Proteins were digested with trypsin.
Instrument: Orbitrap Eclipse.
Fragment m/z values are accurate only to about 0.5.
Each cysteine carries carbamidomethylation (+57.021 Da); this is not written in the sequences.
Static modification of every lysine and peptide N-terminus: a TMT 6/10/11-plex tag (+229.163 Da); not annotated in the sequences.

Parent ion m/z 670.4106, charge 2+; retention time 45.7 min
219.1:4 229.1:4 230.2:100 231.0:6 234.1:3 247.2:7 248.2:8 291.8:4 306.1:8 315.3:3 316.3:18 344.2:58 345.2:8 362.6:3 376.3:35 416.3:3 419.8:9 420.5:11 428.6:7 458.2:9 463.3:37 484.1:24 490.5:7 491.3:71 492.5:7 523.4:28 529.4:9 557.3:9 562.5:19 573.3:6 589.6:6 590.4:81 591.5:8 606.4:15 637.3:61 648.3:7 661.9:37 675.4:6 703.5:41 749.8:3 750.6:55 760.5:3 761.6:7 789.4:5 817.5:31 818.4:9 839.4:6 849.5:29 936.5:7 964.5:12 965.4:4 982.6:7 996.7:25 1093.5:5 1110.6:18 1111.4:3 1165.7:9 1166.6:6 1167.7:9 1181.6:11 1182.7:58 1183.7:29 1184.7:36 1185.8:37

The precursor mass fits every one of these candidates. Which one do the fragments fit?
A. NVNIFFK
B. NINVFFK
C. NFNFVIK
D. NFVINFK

The answer is D. In terms of matched b and y ions, the counts are 7 for A, 6 for B, 6 for C and 12 for D.

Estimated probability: 0.99
Peak annotations: a1+ 316.3; b1+ 344.2; y1+ 376.3; a2+ 463.3; b2+ 491.3; b2+ M+1 492.5; y2+ 523.4; a3+ 562.5; b3-NH3+ 573.3; b3+ 590.4; b3+ M+1 591.5; y3+ 637.3; prec-H2O++ 661.9; a4+ 675.4; b4+ 703.5; y4+ 750.6; b5+ 817.5; b5+ M+1 818.4; y5+ 849.5; a6+ 936.5; b6+ 964.5; b6+ M+1 965.4; y6+ 996.7